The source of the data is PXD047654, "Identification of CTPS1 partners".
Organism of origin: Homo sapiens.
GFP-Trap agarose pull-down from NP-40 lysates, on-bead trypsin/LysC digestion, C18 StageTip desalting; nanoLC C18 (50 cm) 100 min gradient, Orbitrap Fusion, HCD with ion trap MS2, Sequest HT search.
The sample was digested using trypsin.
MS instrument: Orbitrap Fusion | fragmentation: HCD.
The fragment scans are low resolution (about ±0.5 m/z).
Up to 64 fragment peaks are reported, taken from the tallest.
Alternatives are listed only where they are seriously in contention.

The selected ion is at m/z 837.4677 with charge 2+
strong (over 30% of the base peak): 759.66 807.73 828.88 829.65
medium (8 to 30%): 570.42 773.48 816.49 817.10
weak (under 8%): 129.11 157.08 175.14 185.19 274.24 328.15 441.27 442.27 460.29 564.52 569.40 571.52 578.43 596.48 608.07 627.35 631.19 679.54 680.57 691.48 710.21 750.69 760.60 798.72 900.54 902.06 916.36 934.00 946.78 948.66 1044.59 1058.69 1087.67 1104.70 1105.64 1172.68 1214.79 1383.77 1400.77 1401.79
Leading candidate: VLSNRPIMFRGEVR (prob. 0.90)
Formula: C73H124N24O19S
Intensity explained: 38%
Protein: Ras GTPase-activating protein-binding protein 1 (G3BP1, Q13283)
Location: 394-407
Observed mass: 1672.921 Da
Residues whose order the peaks leave open: V1-N4, P6-F9, G11-E12
Assigned peaks: y1 (175.14); a2 (185.19); y2 (274.24); y4-H2O (442.27); y4 (460.29); b5 (570.42); b5+i (571.52); y10²⁺ (631.19); b13²⁺ (750.69); precursor-H2O²⁺ (828.88); b9 (1058.69); y9-NH3 (1087.67); y9 (1104.70); y9+i (1105.64); b10 (1214.79); b12-NH3 (1383.77); b12 (1400.77); b12+i (1401.79)